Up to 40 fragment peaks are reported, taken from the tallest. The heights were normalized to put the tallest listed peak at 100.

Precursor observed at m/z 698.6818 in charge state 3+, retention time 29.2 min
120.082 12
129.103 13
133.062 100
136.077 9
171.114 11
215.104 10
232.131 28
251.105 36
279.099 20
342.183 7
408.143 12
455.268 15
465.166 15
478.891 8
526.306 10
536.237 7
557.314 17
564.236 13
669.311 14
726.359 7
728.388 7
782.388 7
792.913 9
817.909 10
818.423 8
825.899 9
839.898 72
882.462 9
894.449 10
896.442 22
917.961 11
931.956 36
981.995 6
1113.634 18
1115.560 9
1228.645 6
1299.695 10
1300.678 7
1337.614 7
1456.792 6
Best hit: DYEGVDKSSKPMPPFIAVN (prob. 0.99)
PTMs: none
Precursor mass error: +4.6 ppm
Matched intensity: 74%
Bond coverage: 10 of 18
Termini: one end was not made by the enzyme
Order not fixed by the main ion series: D1-Y2, D6-S9, K10-M12, P13-F15
Matched peaks:
120.082 12 imm(F)
129.103 13 n/a
133.062 100 y1
136.077 9 imm(Y)
171.114 11 int. AV
215.104 10 y2-NH3
232.131 28 y2
251.105 36 a2
279.099 20 b2
342.183 7 int. PPF
408.143 12 b3
455.268 15 int. PPFI
465.166 15 b4
478.891 8 n/a
526.306 10 int. PPFIA
536.237 7 a5
557.314 17 y10++
564.236 13 b5
669.311 14 b12++
726.359 7 n/a
728.388 7 n/a
782.388 7 n/a
792.913 9 n/a
817.909 10 n/a
818.423 8 n/a
825.899 9 n/a
839.898 72 b15++
882.462 9 n/a
894.449 10 n/a
896.442 22 b16++
917.961 11 n/a
931.956 36 b17++
981.995 6 n/a
1113.634 18 n/a
1115.560 9 n/a
1228.645 6 n/a
1299.695 10 n/a
1300.678 7 n/a
1337.614 7 b12
1456.792 6 n/a

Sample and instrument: Sample: Desulfofundulus sp. TPOSR. Experimental condition: strain: TPOSR (DSM 110707); genome: GCF_011393055.1; material: cells; treatment: methanol (20 mM) as electron donor; time: mid-exponential phase. The digesting enzyme was trypsin. Fragmentation: HCD; instrument: Orbitrap Exploris 480.